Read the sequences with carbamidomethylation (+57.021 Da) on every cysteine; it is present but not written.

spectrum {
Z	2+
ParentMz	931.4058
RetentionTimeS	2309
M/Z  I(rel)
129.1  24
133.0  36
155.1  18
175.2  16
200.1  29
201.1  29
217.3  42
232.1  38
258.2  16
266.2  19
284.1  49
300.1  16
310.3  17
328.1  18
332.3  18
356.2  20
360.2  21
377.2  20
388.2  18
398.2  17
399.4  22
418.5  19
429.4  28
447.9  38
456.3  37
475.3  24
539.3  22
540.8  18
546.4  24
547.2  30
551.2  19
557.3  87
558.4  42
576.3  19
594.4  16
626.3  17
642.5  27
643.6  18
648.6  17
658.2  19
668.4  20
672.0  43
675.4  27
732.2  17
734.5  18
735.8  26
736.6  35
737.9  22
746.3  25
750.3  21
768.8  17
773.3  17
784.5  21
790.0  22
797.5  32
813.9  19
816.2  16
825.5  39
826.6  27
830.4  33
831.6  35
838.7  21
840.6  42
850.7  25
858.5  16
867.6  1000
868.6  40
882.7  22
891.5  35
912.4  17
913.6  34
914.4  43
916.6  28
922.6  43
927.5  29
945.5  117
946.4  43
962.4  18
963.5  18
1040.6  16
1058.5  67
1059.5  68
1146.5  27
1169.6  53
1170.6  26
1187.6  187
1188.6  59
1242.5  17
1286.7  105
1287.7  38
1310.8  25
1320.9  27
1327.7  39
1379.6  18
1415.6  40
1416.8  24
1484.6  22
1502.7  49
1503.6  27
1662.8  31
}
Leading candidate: GAACSEVEIDCLTGDHK
P(correct): 99%
Theoretical neutral mass: 1860.7982 Da | Cleavages seen: 12 of 16 | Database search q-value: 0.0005 | Observed mass: 1860.797 Da
What each peak is: 129.1 b2; 200.1 b3; 284.1 y2; 360.2 b4; 456.3 y4; 539.3 y5-H2O; 557.3 y5; 558.4 y5 iso1; 675.4 b7; 830.4 y7; 867.6 y15 2+; 922.6 parent-H2O 2+; 927.5 y8-H2O; 945.5 y8; 946.4 y8 iso1; 1058.5 y9; 1169.6 y10-H2O; 1187.6 y10; 1188.6 y10 iso1; 1286.7 y11; 1415.6 y12; 1416.8 y12 iso1; 1484.6 y13-H2O; 1502.7 y13; 1503.6 y13 iso1; 1662.8 y14

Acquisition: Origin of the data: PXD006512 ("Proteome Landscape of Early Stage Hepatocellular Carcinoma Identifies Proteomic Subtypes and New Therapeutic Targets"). The sample derives from Homo sapiens. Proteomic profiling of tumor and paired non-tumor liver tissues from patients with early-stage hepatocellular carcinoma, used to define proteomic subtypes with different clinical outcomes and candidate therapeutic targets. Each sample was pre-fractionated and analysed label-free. Digestion was done with trypsin. Fragmentation by HCD; spectra measured on Orbitrap Fusion. Low-resolution MS/MS; allow 0.5 m/z on fragment masses.